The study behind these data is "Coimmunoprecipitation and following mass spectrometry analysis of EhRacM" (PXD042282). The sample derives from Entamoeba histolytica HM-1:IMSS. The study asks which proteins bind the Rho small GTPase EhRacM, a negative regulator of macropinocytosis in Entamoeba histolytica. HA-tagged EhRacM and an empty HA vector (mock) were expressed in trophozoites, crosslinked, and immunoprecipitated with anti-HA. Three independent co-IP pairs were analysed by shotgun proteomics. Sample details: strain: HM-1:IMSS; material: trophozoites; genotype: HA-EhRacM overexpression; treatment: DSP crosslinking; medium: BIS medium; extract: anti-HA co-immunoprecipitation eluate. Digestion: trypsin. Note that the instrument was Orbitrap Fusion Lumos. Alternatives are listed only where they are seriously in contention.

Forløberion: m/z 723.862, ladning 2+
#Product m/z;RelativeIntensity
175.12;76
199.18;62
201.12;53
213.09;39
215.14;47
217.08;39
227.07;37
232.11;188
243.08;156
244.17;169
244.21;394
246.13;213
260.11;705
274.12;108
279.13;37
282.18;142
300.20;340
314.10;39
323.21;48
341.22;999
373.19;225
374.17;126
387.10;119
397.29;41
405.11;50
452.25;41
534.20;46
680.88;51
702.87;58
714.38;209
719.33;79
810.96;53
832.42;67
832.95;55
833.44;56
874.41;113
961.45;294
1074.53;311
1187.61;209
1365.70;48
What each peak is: y3 at 341.22, b2 at 260.11, y9 at 1074.53, y8 at 961.45, b3 at 373.19, C[+57.0215]I-CO internal at 246.13, y10 at 1187.61, y6 at 714.38, a2 at 232.11, y2 at 244.17, PFE internal at 374.17, y7 at 874.41, C[+57.0215]I internal at 274.12, LS internal at 201.12, y3-H2O at 323.21, C[+57.0215]PFE internal at 534.20, y4-H2O at 452.25
Rank 1: VC[+57.0215]ILSC[+57.0215]PFEPPK
Chance of being right: 0.99
PTMs: carbamidomethylation on C2 and carbamidomethylation on C6 | Monoisotopic mass: 1445.7047 Da | Matched intensity: 66% | Bond coverage: 7 of 11 | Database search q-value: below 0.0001 | Organism: Entamoeba histolytica | Observed mass: 1445.709 Da | Residues whose order the peaks leave open: V1-C2, P7-E9, P11-K12